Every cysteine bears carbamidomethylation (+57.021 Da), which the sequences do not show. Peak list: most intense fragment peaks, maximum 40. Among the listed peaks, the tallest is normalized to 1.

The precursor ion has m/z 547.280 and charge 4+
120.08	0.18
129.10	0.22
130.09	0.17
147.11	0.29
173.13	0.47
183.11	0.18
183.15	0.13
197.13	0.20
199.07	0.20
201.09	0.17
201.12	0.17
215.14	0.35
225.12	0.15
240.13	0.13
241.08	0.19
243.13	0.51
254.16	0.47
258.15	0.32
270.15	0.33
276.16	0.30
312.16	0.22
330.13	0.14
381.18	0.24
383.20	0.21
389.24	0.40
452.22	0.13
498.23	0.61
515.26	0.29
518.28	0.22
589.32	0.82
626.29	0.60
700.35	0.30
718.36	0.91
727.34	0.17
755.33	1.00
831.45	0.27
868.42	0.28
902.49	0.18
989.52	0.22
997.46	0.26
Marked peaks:
147.11 y1
276.16 y2
389.24 y3
518.28 y4
589.32 y5
718.36 y6
831.45 y7
902.49 y8
989.52 y9
254.16 b2
383.20 b3
498.23 b4
626.29 b5
755.33 b6
868.42 b7
997.46 b8
129.10 y1-H2O
130.09 y1-NH3
258.15 y2-H2O
700.35 y6-H2O
727.34 a6
173.13 internal SL-CO
183.11 internal SL-H2O
201.09 internal EA
201.12 internal SL
215.14 internal EL-CO
225.12 internal EL-H2O
243.13 internal EL
330.13 internal EAE
Candidate: RPEDQELESLSAIEAELEK (very strong, 99%)
Modified residues: none
Chemical formula: C92H152N24O37
Calculated mass: 2185.0750 Da
Share of listed intensity explained: 82%
Backbone bonds with an ion: 16 of 18
Protein: Chromogranin-A (CHGA, P10645)

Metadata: The analysed material came from Homo sapiens. Proteolysis was carried out with trypsin. The data were collected using HCD fragmentation.